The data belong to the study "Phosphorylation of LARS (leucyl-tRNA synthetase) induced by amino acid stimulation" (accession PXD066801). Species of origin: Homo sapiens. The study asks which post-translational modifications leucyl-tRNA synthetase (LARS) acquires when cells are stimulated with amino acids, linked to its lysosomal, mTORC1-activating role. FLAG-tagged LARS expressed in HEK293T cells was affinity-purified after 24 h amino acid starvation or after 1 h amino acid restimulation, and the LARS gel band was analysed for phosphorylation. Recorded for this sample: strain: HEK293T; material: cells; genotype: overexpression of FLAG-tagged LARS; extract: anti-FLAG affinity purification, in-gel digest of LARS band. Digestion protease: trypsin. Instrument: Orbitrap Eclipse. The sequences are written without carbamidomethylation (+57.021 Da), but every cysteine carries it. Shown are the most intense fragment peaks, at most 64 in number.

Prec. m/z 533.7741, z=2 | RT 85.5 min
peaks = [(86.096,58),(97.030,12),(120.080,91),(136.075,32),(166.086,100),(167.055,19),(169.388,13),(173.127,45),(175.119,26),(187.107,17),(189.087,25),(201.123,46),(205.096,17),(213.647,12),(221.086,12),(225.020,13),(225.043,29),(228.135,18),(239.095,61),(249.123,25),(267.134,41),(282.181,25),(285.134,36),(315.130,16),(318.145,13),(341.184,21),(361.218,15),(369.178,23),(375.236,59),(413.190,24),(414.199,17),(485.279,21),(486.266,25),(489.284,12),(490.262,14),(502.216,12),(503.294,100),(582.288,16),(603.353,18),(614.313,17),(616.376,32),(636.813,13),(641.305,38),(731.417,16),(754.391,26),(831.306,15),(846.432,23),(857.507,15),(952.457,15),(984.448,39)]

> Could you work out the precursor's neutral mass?
(m/z − 1.00728) × 2 = 1065.534 Da.

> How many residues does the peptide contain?
The peptide is 10 residues long.

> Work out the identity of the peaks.
y1+ = 166.086, y2+ = 267.134, b2+ = 201.123, b6+ = 614.313, y2-H2O+ = 249.123, b3-H2O+ = 282.181, a2+ = 173.127, int(QGE) = 315.130, int(VQGE) = 414.199, imm(L/I) = 86.096, imm(F) = 120.080

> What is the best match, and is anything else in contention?
1. LSVQGEVSTF: very high

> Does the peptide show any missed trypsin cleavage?
The peptide contains none.

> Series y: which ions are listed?
y1 and y2.

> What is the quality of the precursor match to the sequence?
Compared with the calculated m/z (533.7744), the error amounts to -0.6 ppm.